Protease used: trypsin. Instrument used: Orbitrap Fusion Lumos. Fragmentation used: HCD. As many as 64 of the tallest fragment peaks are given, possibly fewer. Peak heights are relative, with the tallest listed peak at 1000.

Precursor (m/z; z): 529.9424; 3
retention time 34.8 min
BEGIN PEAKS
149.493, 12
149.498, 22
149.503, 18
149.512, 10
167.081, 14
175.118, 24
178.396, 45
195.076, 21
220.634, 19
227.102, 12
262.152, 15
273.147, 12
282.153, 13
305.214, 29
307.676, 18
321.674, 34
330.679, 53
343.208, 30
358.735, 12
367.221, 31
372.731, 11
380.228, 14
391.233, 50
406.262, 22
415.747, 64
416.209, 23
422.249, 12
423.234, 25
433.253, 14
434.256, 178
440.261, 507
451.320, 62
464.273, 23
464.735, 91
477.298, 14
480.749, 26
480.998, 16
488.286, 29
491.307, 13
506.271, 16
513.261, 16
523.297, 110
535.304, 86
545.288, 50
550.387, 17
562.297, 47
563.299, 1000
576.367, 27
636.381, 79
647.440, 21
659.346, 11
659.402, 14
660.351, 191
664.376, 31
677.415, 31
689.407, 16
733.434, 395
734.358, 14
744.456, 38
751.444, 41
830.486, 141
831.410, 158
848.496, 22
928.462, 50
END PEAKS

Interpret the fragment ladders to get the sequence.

With m/z 529.9424 and charge 3+, the precursor has a neutral mass of 1586.805 Da.

From the C-terminus, the y series, with water plus one proton (19.018) as its origin:
y1 175.118: +156.100 = R
y3 343.208: +168.090 = maybe A + P; order not shown
y4 440.261: +97.053 = P
y6 734.358: +294.097 = maybe F + M(+15.99), or M + Y; order not shown
y7 831.410: +97.052 = P
y8 928.462: +97.052 = P
The whole peptide (MH+) lies 659.35 above the last y ion, matching unidentified residues

For the b series, read from the N-terminus and start from a proton (1.007):
b1 434.256: +433.249 = E with the terminal +304.21
b2 563.299: +129.043 = E
b3 660.351: +97.052 = P

So far the sequence reads [+304.2071]-EEPPP[gap 294.097]P[gap 168.090]R, with masses in place of the unread parts.

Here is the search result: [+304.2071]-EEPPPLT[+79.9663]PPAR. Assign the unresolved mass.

294.097: LT[+79.9663], 294.098 by calculation
168.090: PA, 168.090 by calculation
The whole peptide comes to 1586.803 Da, against 1586.805 measured.

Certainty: near certain, 99%
Fragment ions: 563.30 b_2, 440.26 y_4, 733.43 y_7-H3PO4, 660.35 b_3, 434.26 b_1, 831.41 y_7, 830.49 y_8-H3PO4, 523.30 y_5-H3PO4, 464.74 y_8++, 535.30 a_2, 636.38 y_6-H3PO4, 415.75 y_8-H3PO4++, 545.29 b_2-H2O, 928.46 y_8, 367.22 y_7-H3PO4++, 343.21 y_3, 305.21 whole tag, 423.23 y_4-NH3, 175.12 y_1, 416.21 y_7++, 464.27 y_9-H3PO4++, 406.26 a_1, 220.63 y_4++, 513.26 y_9++, 262.15 y_5-H3PO4++, 734.36 y_6, 422.25 y_4-H2O, 227.10 EP internal